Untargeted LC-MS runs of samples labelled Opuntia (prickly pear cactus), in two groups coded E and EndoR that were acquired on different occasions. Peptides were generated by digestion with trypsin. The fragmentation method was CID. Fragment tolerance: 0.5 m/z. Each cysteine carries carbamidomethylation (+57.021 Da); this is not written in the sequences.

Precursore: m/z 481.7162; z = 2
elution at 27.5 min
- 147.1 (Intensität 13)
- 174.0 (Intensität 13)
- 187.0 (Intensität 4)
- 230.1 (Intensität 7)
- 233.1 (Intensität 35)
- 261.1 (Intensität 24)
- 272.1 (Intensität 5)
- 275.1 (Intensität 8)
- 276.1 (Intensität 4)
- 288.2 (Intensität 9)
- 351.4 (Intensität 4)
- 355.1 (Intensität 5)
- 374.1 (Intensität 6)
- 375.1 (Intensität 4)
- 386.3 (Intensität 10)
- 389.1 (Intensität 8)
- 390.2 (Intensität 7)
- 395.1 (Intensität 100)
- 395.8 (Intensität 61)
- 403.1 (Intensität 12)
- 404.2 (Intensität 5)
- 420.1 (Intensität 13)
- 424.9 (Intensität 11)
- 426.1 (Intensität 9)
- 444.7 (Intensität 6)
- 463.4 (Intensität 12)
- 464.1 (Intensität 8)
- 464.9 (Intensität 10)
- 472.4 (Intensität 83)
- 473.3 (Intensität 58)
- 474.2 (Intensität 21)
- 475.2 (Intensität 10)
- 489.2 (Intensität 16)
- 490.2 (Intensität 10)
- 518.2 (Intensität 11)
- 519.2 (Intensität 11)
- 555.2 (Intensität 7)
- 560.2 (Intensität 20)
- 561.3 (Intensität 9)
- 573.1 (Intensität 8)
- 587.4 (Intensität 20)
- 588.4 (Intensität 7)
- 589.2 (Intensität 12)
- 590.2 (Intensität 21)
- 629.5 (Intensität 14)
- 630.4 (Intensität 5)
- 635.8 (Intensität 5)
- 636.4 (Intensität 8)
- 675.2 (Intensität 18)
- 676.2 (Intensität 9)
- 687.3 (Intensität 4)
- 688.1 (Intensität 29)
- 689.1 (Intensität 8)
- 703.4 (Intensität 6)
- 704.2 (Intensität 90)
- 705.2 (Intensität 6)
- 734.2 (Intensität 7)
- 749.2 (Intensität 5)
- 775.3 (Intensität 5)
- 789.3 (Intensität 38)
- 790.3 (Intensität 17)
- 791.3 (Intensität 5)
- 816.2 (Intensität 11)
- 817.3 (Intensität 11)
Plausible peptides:
1. (ac)-MNDADVQK (confidence 99%)
Mass error: +0.4 ppm | Intensity explained: 42%
Peak assignments: y1 (147.1) | b1 (174.0) | y2 (275.1) | b2 (288.2) | y3 (374.1) | y7 2+ (395.1) | b3 (403.1) | parent-H2O 2+ (472.4) | y4 (489.2) | y5 (560.2) | y5 M+1 (561.3) | b5 (589.2) | y6 (675.2) | y6 M+1 (676.2) | b6 (688.1) | b6 M+1 (689.1) | y7 (789.3) | y7 M+1 (790.3) | b7 (816.2)